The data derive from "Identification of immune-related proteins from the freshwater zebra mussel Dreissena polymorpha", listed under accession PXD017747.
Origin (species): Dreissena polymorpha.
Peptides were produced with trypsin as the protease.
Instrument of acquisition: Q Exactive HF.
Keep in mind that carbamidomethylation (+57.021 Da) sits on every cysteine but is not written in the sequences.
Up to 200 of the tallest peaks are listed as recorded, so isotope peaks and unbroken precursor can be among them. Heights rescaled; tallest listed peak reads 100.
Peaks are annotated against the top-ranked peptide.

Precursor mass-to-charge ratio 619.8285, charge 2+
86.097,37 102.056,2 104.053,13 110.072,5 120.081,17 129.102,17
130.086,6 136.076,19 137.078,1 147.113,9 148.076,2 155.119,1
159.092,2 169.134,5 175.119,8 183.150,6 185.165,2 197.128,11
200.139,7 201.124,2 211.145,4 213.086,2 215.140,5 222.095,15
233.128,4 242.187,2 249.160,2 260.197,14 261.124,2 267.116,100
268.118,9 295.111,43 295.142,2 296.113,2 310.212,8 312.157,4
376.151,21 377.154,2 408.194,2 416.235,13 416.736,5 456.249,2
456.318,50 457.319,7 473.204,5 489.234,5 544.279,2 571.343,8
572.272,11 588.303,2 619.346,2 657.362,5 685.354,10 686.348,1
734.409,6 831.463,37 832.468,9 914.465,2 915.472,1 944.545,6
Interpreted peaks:
| m/z | ion |
|---|---|
| 267.116 | a2 |
| 456.318 | y4 |
| 295.111 | b2 |
| 831.463 | y7 |
| 86.097 | Imm-L/I |
| 376.151 | internal PYD |
| 136.076 | Imm-Y |
| 129.102 | y1-H2O |
| 260.197 | y2 |
| 104.053 | Imm-M |
| 416.235 | y7++ |
| 197.128 | internal PV |
| 572.272 | internal PYDPV |
| 685.354 | internal PYDPVL |
| 832.468 | y7 M+1 |
| 147.113 | y1 |
| 268.118 | a2 M+1 |
| 310.212 | internal PVL |
| 571.343 | y5 |
| 457.319 | y4 M+1 |
| 734.409 | y6 |
| 183.150 | internal LP-CO |
| 944.545 | y8 |
| 130.086 | y1-NH3 |
| 473.204 | internal PYDP |
| 169.134 | internal PV-CO |
| 416.736 | y7++ M+1 |
| 489.234 | internal LPYD |
| 211.145 | internal LP |
| 312.157 | internal DPV |
| 233.128 | internal PY-CO |
| 408.194 | b3 |
| 377.154 | internal PYD M+1 |
| 261.124 | internal PY |
| 296.113 | b2 M+1 |
| 242.187 | y2-H2O |
| 213.086 | internal DP |
| 137.078 | Imm-Y M+1 |
Ranking:
1) MYLPYDPVLK	0.99
Mods: none
Calculated monoisotopic mass: 1237.6417 Da
Error: +0.6 ppm
Explained intensity: 85%
Protein: Protein-glucosylgalactosylhydroxylysine glucosidase (DPMN_096779, A0A9D4L912)
Protein positions: 512-521
Protein's organism: Dreissena polymorpha
Neutral mass: 1237.642 Da